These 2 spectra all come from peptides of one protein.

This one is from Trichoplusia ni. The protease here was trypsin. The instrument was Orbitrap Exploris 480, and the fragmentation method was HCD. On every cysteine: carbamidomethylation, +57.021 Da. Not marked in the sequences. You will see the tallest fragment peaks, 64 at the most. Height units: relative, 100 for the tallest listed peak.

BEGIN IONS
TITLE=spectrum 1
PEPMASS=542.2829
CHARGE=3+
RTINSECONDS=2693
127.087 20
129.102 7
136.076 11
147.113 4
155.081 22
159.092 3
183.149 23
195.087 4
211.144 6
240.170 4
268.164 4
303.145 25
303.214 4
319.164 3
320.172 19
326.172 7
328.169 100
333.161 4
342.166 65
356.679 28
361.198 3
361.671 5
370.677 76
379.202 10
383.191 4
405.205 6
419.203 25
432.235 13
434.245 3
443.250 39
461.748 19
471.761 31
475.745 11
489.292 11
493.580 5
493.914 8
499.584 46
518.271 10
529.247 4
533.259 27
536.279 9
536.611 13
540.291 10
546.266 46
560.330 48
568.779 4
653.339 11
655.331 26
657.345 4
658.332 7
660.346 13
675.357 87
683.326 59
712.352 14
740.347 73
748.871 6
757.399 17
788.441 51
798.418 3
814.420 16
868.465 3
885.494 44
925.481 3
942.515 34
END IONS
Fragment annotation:
m/z 675.357: y5
m/z 370.677: b6²⁺
m/z 740.347: b6
m/z 342.166: b5²⁺
m/z 683.326: b5
m/z 788.441: y6
m/z 560.330: y4
m/z 546.266: b4
m/z 885.494: y7
m/z 443.250: y7²⁺
m/z 942.515: y8
m/z 471.761: y8²⁺
m/z 533.259: b9²⁺
m/z 655.331: a5
m/z 303.145: b2-NH3
m/z 419.203: b7²⁺
m/z 183.149: int. PL-CO
m/z 155.081: int. GP
m/z 127.087: int. GP-CO
m/z 320.172: b2
m/z 712.352: a6
m/z 536.611: precursor-NH3³⁺
m/z 489.292: y3
m/z 475.745: b8²⁺
m/z 136.076: imm(Y)
m/z 653.339: y11²⁺
m/z 518.271: a4
m/z 540.291: y9²⁺
m/z 536.279: precursor-H2O³⁺
m/z 658.332: y5-NH3
m/z 129.102: y1-H2O
m/z 326.172: int. PLD
m/z 211.144: int. PL
m/z 361.671: b6-H2O²⁺
m/z 147.113: y1
m/z 333.161: b5-H2O²⁺
m/z 303.214: y2
m/z 383.191: int. GPLD
m/z 195.087: int. HG
m/z 268.164: int. GPL
m/z 529.247: int. DAWR
m/z 657.345: y5-H2O
m/z 568.779: b10²⁺
m/z 434.245: y7-H2O²⁺
m/z 159.092: imm(W)
m/z 868.465: y7-NH3
m/z 925.481: y8-NH3
Peptide candidates: {"YRPEHGPLDAWRK": "secure, 99%"}

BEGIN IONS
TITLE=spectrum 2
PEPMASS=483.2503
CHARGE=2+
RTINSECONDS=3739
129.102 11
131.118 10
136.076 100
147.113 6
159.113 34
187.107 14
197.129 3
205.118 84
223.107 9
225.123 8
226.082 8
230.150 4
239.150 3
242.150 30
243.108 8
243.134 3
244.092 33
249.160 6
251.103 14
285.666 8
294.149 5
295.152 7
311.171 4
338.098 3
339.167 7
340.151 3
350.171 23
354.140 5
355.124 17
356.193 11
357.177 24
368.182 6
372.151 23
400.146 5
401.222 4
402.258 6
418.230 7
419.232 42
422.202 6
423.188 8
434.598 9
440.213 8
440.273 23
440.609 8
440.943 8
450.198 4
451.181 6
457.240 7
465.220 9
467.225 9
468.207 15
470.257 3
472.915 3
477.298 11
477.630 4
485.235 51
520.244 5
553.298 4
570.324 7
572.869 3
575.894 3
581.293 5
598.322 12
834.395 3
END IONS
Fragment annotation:
m/z 136.076: imm(Y)
m/z 205.118: y2
m/z 485.235: b4
m/z 244.092: int. NE
m/z 242.150: b2
m/z 357.177: int. NEI
m/z 350.171: y3-H2O
m/z 372.151: int. QNE
m/z 468.207: b4-NH3
m/z 187.107: y2-H2O
m/z 251.103: int. YS
m/z 598.322: b5
m/z 356.193: b3
m/z 223.107: int. YS-CO
m/z 467.225: b4-H2O
m/z 243.108: int. QN
m/z 226.082: int. NE-H2O
m/z 225.123: b2-NH3
m/z 339.167: b3-NH3
m/z 457.240: a4
m/z 570.324: a5
m/z 368.182: y3
m/z 581.293: b5-NH3
m/z 354.140: int. QNE-H2O
m/z 834.395: y7-H2O
m/z 243.134: int. EI
Peptide candidates: {"IQNEIYSV": "secure, 98%"}

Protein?
Large ribosomal subunit protein uL16 (LOC113504531, A0A7E5WQP8).

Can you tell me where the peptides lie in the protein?
YRPEHGPLDAWRK (199-211), IQNEIYSV (212-219).

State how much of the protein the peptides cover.
21/219 residues (10%).